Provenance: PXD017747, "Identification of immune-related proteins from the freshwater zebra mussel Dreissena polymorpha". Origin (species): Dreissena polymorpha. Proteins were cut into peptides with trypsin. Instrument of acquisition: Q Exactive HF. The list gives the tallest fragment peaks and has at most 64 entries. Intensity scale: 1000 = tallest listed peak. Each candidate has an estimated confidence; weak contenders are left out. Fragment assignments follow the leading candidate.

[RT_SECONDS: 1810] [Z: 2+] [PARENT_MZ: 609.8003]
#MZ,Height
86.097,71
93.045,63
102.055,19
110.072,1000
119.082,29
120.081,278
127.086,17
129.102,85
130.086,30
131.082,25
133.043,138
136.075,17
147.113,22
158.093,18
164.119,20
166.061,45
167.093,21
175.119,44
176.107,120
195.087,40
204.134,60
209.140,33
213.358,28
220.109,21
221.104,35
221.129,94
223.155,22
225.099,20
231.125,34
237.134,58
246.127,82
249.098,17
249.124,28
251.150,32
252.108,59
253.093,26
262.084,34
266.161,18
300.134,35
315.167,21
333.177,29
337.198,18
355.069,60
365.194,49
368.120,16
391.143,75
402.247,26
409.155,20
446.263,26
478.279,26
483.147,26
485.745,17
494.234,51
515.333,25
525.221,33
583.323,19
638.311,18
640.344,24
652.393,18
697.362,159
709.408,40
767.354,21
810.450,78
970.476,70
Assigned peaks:
147.11 y1 +K
204.13 y2 +G
333.18 y3 +E
446.26 y4 +I
583.32 y5 +H
640.34 y6 +G
697.36 y7 +G
810.45 y8 +I
970.48 y9 +C[Carbamidomethyl]
485.75 y9++
249.12 b2 +FT
409.16 b3 +C[Carbamidomethyl]
129.10 y1-H2O
130.09 y1-NH3
315.17 y3-H2O
391.14 b3-H2O
221.13 a2
167.09 internal-GH-CO
195.09 internal-GH
223.16 internal-HI-CO
251.15 internal-HI
252.11 internal-GGH
365.19 internal-IGGH
86.10 Imm-L/I
102.06 Imm-E
110.07 Imm-H
120.08 Imm-F
133.04 Imm-C(cam)
Top hit: FTC[Carbamidomethyl]IGGHIEGK, probability 99%
Mods: carbamidomethylation on C3 | Precursor neutral mass: 1217.586 Da | Order taken from the database: F1-T2